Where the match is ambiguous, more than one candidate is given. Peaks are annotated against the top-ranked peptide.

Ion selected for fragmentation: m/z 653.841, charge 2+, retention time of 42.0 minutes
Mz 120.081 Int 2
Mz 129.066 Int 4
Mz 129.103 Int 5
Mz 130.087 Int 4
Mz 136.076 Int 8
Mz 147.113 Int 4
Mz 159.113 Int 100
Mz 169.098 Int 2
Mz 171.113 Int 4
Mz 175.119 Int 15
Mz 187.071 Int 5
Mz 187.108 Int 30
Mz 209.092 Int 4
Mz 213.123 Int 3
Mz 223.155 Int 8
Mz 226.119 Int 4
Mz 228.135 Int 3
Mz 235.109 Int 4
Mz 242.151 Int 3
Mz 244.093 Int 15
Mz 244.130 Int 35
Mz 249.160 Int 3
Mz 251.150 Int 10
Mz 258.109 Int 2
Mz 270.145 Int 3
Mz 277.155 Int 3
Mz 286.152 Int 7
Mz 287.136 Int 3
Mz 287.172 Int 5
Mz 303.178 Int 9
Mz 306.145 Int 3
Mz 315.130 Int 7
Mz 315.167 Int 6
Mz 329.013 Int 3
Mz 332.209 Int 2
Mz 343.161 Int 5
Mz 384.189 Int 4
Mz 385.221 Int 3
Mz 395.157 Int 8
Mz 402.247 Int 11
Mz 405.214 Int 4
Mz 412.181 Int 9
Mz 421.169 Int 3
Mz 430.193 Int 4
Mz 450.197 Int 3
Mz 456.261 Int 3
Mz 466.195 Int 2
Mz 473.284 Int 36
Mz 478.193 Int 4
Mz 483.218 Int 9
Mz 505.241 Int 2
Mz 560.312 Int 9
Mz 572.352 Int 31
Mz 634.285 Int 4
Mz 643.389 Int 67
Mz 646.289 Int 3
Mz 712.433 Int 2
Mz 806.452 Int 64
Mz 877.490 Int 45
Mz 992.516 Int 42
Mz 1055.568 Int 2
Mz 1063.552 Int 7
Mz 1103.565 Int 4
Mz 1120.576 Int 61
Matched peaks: {"129.066": "int GA", "136.076": "Y immonium", "159.113": "a2", "169.098": "b2-H2O", "171.113": "int AV", "175.119": "y1", "187.071": "int AD", "187.108": "b2", "226.119": "b3-H2O", "228.135": "int VQ", "235.109": "int AY", "242.151": "int AVA", "244.093": "int GAD", "244.130": "b3", "258.109": "int ADA", "286.152": "y2-NH3", "287.172": "a4", "303.178": "y2", "306.145": "int AYA", "315.130": "int GADA", "315.167": "b4", "343.161": "int VGAD", "385.221": "y3-NH3", "402.247": "y3", "405.214": "int AYAV", "412.181": "b5-H2O", "421.169": "int ADAY", "430.193": "b5", "456.261": "y4-NH3", "473.284": "y4", "483.218": "b6-H2O", "572.352": "y5", "643.389": "y6", "646.289": "b7-H2O", "806.452": "y7", "877.490": "y8", "992.516": "y9", "1063.552": "y10", "1120.576": "y11"}
Ranking:
#1 SVGADAYAVAVQR - high, 99%
Elemental formula: C56H91N17O19
Explained intensity: 87%
Order taken from the database: S1-V2

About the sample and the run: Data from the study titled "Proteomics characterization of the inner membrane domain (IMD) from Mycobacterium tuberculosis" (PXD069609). Organism: Mycobacterium tuberculosis TBR27. The sample: material: inner membrane domain fraction; medium: Middlebrook 7H9 with OADC. Protein cleavage by trypsin. Instrument | Q Exactive.